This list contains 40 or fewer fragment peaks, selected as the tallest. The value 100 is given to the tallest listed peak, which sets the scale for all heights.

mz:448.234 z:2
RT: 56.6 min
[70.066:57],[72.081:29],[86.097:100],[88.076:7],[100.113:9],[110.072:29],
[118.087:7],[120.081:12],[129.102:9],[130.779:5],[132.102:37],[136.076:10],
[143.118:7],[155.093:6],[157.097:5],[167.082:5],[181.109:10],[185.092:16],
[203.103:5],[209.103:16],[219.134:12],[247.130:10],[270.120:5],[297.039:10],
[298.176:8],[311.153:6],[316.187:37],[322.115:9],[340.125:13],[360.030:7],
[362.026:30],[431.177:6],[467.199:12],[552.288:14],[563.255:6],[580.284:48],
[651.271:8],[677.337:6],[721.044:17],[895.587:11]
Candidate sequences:
- AHNSGLPSL [0.98]
PTMs: none
Elemental formula: C38H62N12O13
Monoisotopic mass: 894.4559 Da
Share of listed intensity explained: 64%
Organism: Homo sapiens
Explained peaks:
[70.066:57] <Imm-P>,[72.081:29] <unknown>,[86.097:100] <Imm-L/I>,[88.076:7] <unknown>,[100.113:9] <unknown>,[110.072:29] <Imm-H>,
[118.087:7] <unknown>,[120.081:12] <unknown>,[129.102:9] <unknown>,[130.779:5] <unknown>,[132.102:37] <y1>,[136.076:10] <unknown>,
[143.118:7] <unknown>,[155.093:6] <unknown>,[157.097:5] <int(PS-CO)>,[167.082:5] <int(PS-H2O)>,[181.109:10] <a2>,[185.092:16] <int(PS)>,
[203.103:5] <unknown>,[209.103:16] <b2>,[219.134:12] <y2>,[247.130:10] <unknown>,[270.120:5] <unknown>,[297.039:10] <unknown>,
[298.176:8] <y3-H2O>,[311.153:6] <unknown>,[316.187:37] <y3>,[322.115:9] <unknown>,[340.125:13] <unknown>,[360.030:7] <unknown>,
[362.026:30] <unknown>,[431.177:6] <unknown>,[467.199:12] <b5>,[552.288:14] <a6>,[563.255:6] <b6-NH3>,[580.284:48] <b6>,
[651.271:8] <unknown>,[677.337:6] <b7>,[721.044:17] <unknown>,[895.587:11] <unknown>

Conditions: Sample organism: Homo sapiens. The sample: material: lung tumor tissue; clinical group: non-small cell lung carcinoma; extract: MHC class I immunoprecipitation (W6/32), eluted peptides. Measurement was carried out with no protease digestion. The instrument was orbitrap.